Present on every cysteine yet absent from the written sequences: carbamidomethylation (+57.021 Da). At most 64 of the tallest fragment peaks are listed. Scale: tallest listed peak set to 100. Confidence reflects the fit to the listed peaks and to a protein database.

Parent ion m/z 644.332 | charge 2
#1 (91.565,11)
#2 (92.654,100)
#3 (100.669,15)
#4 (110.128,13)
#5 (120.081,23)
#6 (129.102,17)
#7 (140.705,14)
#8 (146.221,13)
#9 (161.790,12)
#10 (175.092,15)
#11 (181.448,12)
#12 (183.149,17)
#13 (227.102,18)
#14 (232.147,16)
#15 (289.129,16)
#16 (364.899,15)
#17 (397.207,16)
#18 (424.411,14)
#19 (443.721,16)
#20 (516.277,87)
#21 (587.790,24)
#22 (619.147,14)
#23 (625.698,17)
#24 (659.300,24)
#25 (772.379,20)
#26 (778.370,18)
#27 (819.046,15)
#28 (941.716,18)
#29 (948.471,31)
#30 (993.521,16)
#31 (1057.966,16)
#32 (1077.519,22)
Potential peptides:
* IPEGLFDPSNAK [99%]
Formula: C58H90N14O19
Matched intensity: 43%
Source protein: Actin-like protein 6A (ACTL6A, A0A671YZZ8)
Position in protein: 328-339
Neutral mass: 1286.649 Da
Order not shown by the fragments: F6-D7, P8-K12
Interpreted peaks: 516.277 (y5+), 778.370 (y7+), 948.471 (y9+), 1077.519 (y10+), 587.790 (y11++), 397.207 (b4+), 772.379 (b7+), 129.102 (y1-H2O+), 183.149 (a2+), 659.300 (int(PEGLFD)), 120.081 (imm F)

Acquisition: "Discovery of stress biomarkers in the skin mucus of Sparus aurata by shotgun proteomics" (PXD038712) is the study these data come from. Species: Sparus aurata. Sample conditions: material: skin mucus; treatment: hypoxia. Enzymatic digestion was performed using trypsin. Note that the instrument was Q Exactive.